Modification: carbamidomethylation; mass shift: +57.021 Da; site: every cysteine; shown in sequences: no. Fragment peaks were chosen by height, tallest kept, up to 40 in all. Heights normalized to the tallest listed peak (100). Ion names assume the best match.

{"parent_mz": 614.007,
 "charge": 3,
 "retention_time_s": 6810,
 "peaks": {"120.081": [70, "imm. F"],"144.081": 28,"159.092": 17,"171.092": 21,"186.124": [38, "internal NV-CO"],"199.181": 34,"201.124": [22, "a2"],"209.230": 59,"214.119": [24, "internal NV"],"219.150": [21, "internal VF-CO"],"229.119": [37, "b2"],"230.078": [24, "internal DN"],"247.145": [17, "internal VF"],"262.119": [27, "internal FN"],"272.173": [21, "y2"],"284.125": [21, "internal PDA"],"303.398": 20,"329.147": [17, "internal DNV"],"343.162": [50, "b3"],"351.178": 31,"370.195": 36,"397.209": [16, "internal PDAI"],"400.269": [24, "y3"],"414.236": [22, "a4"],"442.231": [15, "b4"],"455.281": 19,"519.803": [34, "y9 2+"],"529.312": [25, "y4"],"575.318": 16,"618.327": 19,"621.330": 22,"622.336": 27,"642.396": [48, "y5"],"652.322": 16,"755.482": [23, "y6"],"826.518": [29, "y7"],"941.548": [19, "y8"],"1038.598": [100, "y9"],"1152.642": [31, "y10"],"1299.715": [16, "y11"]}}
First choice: LDNVVFNPDAIIEKPR [99%]
Calculated mass: 1838.9890 Da; Bond coverage: 13 of 15; Observed mass: 1838.999 Da; Order not shown by the fragments: L1-D2, P15-R16

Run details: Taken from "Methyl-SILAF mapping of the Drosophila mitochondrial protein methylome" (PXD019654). Sample species: Drosophila melanogaster. Digestion was done with trypsin. Method used for fragmentation: HCD.